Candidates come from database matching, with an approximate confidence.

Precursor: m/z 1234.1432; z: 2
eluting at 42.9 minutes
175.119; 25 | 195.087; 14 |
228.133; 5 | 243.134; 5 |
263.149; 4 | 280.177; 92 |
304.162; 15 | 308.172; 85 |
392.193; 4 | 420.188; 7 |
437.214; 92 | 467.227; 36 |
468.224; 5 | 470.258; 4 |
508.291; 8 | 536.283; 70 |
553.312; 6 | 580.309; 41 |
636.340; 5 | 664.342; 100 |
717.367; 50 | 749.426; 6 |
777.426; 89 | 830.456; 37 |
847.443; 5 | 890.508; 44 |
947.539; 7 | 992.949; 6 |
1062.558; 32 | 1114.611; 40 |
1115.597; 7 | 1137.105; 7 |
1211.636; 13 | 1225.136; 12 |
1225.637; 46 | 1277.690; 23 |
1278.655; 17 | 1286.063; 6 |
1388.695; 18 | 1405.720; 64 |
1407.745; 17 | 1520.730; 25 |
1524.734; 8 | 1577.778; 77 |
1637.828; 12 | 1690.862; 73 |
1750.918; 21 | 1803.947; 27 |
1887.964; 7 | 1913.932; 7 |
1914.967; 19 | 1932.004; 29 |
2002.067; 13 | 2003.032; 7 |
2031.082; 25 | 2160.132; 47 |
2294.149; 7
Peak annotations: 175.119 y1 +R, 304.162 y2 +E, 467.227 y3 +Y, 580.309 y4 +L, 717.367 y5 +H, 830.456 y6 +L, 1114.611 y9 +GNI, 1405.720 y11 +QY, 1520.730 y12 +D, 1577.778 y13 +G, 1690.862 y14 +L, 1803.947 y15 +I, 1932.004 y16 +Q, 2031.082 y17 +V, 2160.132 y18 +E, 1137.105 y19++ +I, 195.087 b1 +[Carbamidomethyl]-H, 308.172 b2 +I, 437.214 b3 +E, 536.283 b4 +V, 664.342 b5 +Q, 777.426 b6 +I, 890.508 b7 +L, 947.539 b8 +G, 1062.558 b9 +D, 1524.734 b13, 1637.828 b14 +I, 1750.918 b15 +L, 1887.964 b16 +H, 1388.695 y11-NH3, 1914.967 y16-NH3, 280.177 a2, 508.291 a4, 749.426 a6, 1225.136 parent-H2O++, 1225.637 parent-NH3++, 228.133 VQ internal, 243.134 IE internal, 470.258 IEVQ internal
Suggested sequence: [Carbamidomethyl]-HIEVQILGDQYGNILHLYER - moderate / H[Carbamidomethyl]IEVQILGDQYGNILHLYER - very weak
Measured neutral mass: 2466.272 Da

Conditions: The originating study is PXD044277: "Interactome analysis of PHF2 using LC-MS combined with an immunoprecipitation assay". The sample material stems from Homo sapiens. Experimental condition: strain: HepG2; material: cells; genotype: overexpression of Flag/SBP-tagged PHF2; extract: streptavidin affinity pull-down; treatment: bait: Flag/SBP-PHF2. Digestion enzyme: trypsin. Recorded with HCD fragmentation (instrument: Q Exactive).